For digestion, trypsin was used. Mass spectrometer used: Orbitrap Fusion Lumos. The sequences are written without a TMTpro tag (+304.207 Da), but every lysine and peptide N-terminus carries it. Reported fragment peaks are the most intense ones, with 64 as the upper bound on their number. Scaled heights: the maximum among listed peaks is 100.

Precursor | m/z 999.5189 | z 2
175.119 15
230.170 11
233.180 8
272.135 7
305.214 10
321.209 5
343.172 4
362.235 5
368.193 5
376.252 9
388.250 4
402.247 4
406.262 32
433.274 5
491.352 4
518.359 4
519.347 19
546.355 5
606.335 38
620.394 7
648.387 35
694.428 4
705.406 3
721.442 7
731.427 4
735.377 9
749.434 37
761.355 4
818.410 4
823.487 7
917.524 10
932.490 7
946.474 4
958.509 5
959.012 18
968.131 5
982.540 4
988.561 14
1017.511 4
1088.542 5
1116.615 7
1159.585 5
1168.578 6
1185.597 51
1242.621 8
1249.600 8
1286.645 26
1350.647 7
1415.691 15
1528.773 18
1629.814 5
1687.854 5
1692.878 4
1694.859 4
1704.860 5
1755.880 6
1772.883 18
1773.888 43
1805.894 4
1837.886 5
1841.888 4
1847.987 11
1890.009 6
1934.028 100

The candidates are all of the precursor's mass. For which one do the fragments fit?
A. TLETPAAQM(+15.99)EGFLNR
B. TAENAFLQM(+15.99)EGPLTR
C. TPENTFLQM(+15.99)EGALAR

Selected: A, TLETPAAQM(+15.99)EGFLNR. Matched b and y ion counts: 13 for A, 3 for B and 2 for C.

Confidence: 0.99
Peaks accounted for: {"y1": 175.119, "y2-NH3": 272.135, "whole tag": 305.214, "internal PAAQ": 368.193, "y3": 402.247, "b1": 406.262, "a2": 491.352, "b2": 519.347, "y5": 606.335, "a3": 620.394, "b3": 648.387, "a4": 721.442, "b4-H2O": 731.427, "y6": 735.377, "b4": 749.434, "y7-CH4SO": 818.410, "b6": 917.524, "y8-CH4SO": 946.474, "b7": 988.561, "y9-CH4SO": 1017.511, "y10-CH4SO": 1088.542, "b8": 1116.615, "y11-CH4SO": 1185.597, "y11": 1249.600, "y12-CH4SO": 1286.645, "y12": 1350.647, "y13-CH4SO": 1415.691, "y14-CH4SO": 1528.773, "b14-H2O": 1805.894}